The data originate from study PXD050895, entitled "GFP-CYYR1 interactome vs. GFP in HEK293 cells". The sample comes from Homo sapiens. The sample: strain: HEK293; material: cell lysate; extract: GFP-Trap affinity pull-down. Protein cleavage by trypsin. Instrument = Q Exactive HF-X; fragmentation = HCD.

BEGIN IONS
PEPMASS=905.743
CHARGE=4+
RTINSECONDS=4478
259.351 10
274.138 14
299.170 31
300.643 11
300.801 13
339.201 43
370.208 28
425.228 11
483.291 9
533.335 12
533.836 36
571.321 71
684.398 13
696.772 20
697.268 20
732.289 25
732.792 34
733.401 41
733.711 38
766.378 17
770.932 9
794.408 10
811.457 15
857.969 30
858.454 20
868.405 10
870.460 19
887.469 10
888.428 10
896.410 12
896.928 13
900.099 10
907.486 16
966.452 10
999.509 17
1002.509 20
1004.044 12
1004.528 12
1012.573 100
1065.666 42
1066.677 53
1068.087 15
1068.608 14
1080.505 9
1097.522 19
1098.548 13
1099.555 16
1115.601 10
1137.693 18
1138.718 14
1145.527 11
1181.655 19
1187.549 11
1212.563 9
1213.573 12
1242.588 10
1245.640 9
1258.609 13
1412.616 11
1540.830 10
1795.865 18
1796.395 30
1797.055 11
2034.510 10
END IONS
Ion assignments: 1012.573 is y19²⁺; 339.201 is internal-PLQ; 299.170 is b3; 857.969 is y16²⁺; 370.208 is b4; 1181.655 is y22²⁺; 1068.087 is y20-NH3²⁺; 811.457 is b8; 274.138 is internal-VSS; 1258.609 is b13; 1004.044 is y19-NH3²⁺; 1115.601 is b33³⁺; 483.291 is b5; 770.932 is y14²⁺
First choice: NAIAITNISSSDAPLQPLVSSPSLQAAVDKNKLEK
Match probability: 0.90
Alternatives: none close
Modifications: none; Formula: C157H267N43O54; Theoretical neutral mass: 3618.9469 Da; Intensity explained: 28%; Bond coverage: 9 of 34; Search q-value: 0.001; Protein: Stromal membrane-associated protein 1 (SMAP1, Q8IYB5); Protein positions: 132-166; Precursor neutral mass: 3618.943 Da